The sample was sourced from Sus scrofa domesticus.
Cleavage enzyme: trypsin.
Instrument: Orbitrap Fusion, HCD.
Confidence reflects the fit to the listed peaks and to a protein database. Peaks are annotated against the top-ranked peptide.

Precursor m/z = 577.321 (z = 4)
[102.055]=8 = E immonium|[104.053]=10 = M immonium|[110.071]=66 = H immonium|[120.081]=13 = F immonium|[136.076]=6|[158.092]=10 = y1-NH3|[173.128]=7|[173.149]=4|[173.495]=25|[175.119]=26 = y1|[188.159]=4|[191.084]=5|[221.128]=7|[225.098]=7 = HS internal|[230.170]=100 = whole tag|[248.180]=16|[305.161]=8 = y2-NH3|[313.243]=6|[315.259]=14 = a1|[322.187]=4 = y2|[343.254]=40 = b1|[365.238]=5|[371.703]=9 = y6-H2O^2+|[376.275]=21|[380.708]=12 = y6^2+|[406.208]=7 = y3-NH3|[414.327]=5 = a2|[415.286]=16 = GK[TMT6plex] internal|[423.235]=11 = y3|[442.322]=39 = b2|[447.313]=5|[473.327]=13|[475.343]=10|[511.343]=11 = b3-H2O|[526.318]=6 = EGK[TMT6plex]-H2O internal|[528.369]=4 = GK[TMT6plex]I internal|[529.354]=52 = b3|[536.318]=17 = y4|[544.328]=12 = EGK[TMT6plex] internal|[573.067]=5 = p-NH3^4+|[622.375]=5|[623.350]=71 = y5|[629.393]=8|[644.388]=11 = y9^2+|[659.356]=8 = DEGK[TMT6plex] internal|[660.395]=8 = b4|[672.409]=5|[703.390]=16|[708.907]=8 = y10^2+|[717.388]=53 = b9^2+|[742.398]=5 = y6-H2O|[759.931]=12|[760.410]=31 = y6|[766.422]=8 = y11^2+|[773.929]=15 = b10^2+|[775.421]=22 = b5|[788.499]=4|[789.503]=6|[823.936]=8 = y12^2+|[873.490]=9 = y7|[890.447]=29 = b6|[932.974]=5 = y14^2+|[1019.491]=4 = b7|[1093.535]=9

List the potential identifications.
{"[TMT6plex]-LVSMDDEGK[TMT6plex]IHSITFR": "confident, 99%"}

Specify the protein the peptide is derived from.
Titin (A0A480SN35), residues 6748 to 6763; number of other genes with the same peptide: 18.

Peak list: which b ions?
b1, b2, b3, b4, b5, b6, b7, b9 and b10.

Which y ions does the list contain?
y1, y2, y3, y4, y5, y6, y7, y9, y10, y11, y12 and y14.

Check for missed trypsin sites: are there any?
Total missed: 1 (after K9).